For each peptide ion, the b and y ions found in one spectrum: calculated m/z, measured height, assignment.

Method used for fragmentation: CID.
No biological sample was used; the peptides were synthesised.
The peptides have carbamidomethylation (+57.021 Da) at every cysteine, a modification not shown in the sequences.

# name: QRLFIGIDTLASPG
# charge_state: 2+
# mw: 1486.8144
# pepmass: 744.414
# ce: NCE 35
[260.124,20] [y3]  [285.167,3] [b2]  [331.161,3] [y4]  [398.251,3] [b3]  [444.245,3] [y5]
[472.272,3] [b8 2+]  [522.795,6] [b9 2+]  [545.293,19] [y6]  [579.338,6] [b10 2+]  [614.856,16] [b11 2+]
[658.404,99] [b5]  [660.320,13] [y7]  [680.385,3] [y13 2+]  [706.898,18] [b13 2+]  [715.425,4] [b6]
[773.404,2] [y8]  [828.509,46] [b7]  [830.425,11] [y9]  [943.509,22] [y10]  [1044.584,8] [b9]
[1090.578,4] [y11]  [1157.668,24] [b10]  [1203.662,9] [y12]  [1228.705,71] [b11]  [1315.737,100] [b12]
$$$$

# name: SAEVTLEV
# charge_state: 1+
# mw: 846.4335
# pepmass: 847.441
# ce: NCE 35
[288.119,2] [b3]  [387.187,5] [b4]  [461.261,8] [y4]  [488.235,10] [b5]  [560.329,4] [y5]
[601.319,55] [b6]  [689.372,3] [y6]  [730.362,100] [b7]
$$$$

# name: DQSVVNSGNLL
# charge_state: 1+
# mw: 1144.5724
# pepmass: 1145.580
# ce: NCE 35
[529.262,3] [b5]  [617.325,15] [y6]  [643.305,7] [b6]  [716.394,3] [y7]  [730.337,6] [b7]
[787.358,2] [b8]  [815.462,1] [y8]  [901.401,16] [b9]  [902.494,1] [y9]  [1014.485,100] [b10]
$$$$

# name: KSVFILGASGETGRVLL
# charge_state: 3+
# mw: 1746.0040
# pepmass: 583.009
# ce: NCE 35
[245.186,5] [y2]  [329.716,2] [y6 2+]  [344.254,2] [y3]  [408.753,2] [b8 2+]  [422.748,2] [y8 2+]
[452.269,5] [b9 2+]  [462.271,1] [b4]  [466.264,2] [y9 2+]  [480.779,2] [b10 2+]  [500.355,3] [y4]
[501.783,21] [y10 2+]  [530.293,6] [y11 2+]  [545.301,14] [b11 2+]  [557.377,13] [y5]  [575.355,4] [b5]
[595.824,5] [b12 2+]  [624.335,2] [b13 2+]  [658.425,9] [y6]  [688.439,6] [b6]  [702.386,13] [b14 2+]
[745.461,18] [b7]  [751.920,86] [b15 2+]  [787.467,2] [y7]  [808.462,100] [b16 2+]  [809.962,36] [y16 2+]
[816.498,5] [b8]  [844.489,2] [y8]  [903.530,3] [b9]
$$$$

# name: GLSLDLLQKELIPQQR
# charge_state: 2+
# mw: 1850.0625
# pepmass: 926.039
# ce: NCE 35
[484.792,1] [b9 2+]  [486.256,2] [b5]  [528.289,100] [y4]  [599.340,3] [b6]  [641.373,19] [y5]
[683.414,10] [y11 2+]  [710.924,1] [b13 2+]  [712.424,6] [b7]  [740.928,2] [y12 2+]  [754.457,18] [y6]
[797.470,2] [y13 2+]  [838.983,5] [b15 2+]  [840.483,11] [b8]  [883.500,31] [y7]  [897.528,3] [y15 2+]
[968.578,4] [b9]  [1011.595,24] [y8]  [1097.620,12] [b10]  [1139.653,21] [y9]  [1210.704,18] [b11]
[1252.737,13] [y10]  [1323.788,69] [b12]  [1365.821,4] [y11]  [1480.848,3] [y12]  [1548.900,1] [b14]
[1676.958,2] [b15]
$$$$

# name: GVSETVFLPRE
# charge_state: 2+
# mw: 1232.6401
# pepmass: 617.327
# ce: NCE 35
[244.129,1] [b3]  [304.162,2] [y2]  [373.172,3] [b4]  [401.214,100] [y3]  [474.219,8] [b5]
[495.766,4] [y8 2+]  [514.298,58] [y4]  [539.282,11] [y9 2+]  [543.801,13] [b10 2+]  [573.288,59] [b6]
[588.817,16] [y10 2+]  [661.367,96] [y5]  [720.356,25] [b7]  [760.435,19] [y6]  [833.440,57] [b8]
[861.483,12] [y7]  [930.493,3] [b9]  [990.525,2] [y8]  [1077.557,4] [y9]  [1086.594,2] [b10]
$$$$

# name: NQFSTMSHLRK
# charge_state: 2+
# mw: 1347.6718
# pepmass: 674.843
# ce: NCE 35
[243.109,33] [b2]  [303.214,16] [y2]  [386.218,2] [y6 2+]  [390.177,37] [b3]  [416.298,19] [y3]
[477.209,7] [b4]  [480.258,7] [y8 2+]  [553.357,81] [y4]  [578.257,7] [b5]  [601.790,100] [b10 2+]
[617.822,21] [y10 2+]  [640.389,65] [y5]  [709.297,2] [b6]  [771.429,37] [y6]  [796.329,5] [b7]
[872.477,42] [y7]  [933.388,14] [b8]  [959.509,98] [y8]  [1046.472,19] [b9]  [1106.578,100] [y9]
[1202.573,7] [b10]
$$$$

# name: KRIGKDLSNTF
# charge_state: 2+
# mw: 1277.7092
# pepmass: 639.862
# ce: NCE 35
[267.134,7] [y2]  [285.203,8] [b2]  [349.719,1] [b6 2+]  [381.177,4] [y3]  [398.287,12] [b3]
[406.261,3] [b7 2+]  [449.777,13] [b8 2+]  [455.309,3] [b4]  [468.209,3] [y4]  [497.764,9] [y9 2+]
[506.799,37] [b9 2+]  [557.322,100] [b10 2+]  [575.814,16] [y10 2+]  [581.293,20] [y5]  [583.404,24] [b5]
[696.320,2] [y6]  [698.431,70] [b6]  [811.515,22] [b7]  [824.415,2] [y7]  [881.436,6] [y8]
[898.547,6] [b8]  [994.520,9] [y9]  [1012.590,9] [b9]  [1150.621,2] [y10]
$$$$

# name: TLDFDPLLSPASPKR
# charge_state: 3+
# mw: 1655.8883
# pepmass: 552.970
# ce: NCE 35
[215.139,24] [b2]  [328.198,3] [y6 2+]  [330.166,13] [b3]  [371.714,3] [y7 2+]  [477.234,3] [b4]
[590.838,32] [y11 2+]  [592.261,10] [b5]  [664.372,24] [y12 2+]  [721.886,100] [y13 2+]  [742.421,3] [y7]
[778.428,3] [y14 2+]
$$$$

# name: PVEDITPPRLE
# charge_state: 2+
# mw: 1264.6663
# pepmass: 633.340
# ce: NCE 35
[197.128,4] [b2]  [326.171,10] [b3]  [356.703,1] [y6 2+]  [417.246,2] [y3]  [441.198,30] [b4]
[503.272,8] [b9 2+]  [514.298,4] [y4]  [535.280,1] [y9 2+]  [554.282,26] [b5]  [559.814,24] [b10 2+]
[584.814,3] [y10 2+]  [611.351,100] [y5]  [655.330,30] [b6]  [712.399,65] [y6]  [752.383,3] [b7]
[825.483,15] [y7]  [940.510,13] [y8]  [1005.536,4] [b9]  [1069.552,22] [y9]  [1118.620,6] [b10]
[1168.621,1] [y10]
$$$$

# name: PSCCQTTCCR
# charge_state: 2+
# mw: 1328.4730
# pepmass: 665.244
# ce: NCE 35
[335.150,18] [y2]  [345.123,9] [b3]  [493.186,5] [y7 2+]  [495.180,63] [y3]  [505.153,12] [b4]
[573.201,91] [y8 2+]  [596.228,85] [y4]  [616.717,40] [y9 2+]  [633.212,43] [b5]  [697.276,100] [y5]
[734.260,8] [b6]  [825.334,63] [y6]  [835.307,6] [b7]  [985.365,81] [y7]  [995.338,3] [b8]
[1145.396,42] [y8]  [1155.369,4] [b9]  [1232.427,26] [y9]
$$$$

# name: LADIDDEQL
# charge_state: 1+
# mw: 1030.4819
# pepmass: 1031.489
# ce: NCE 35
[413.239,1] [b4]  [504.230,2] [y4]  [528.266,6] [b5]  [619.257,4] [y5]  [643.293,13] [b6]
[732.341,5] [y6]  [772.336,33] [b7]  [847.368,7] [y7]  [900.395,100] [b8]  [918.405,10] [y8]
$$$$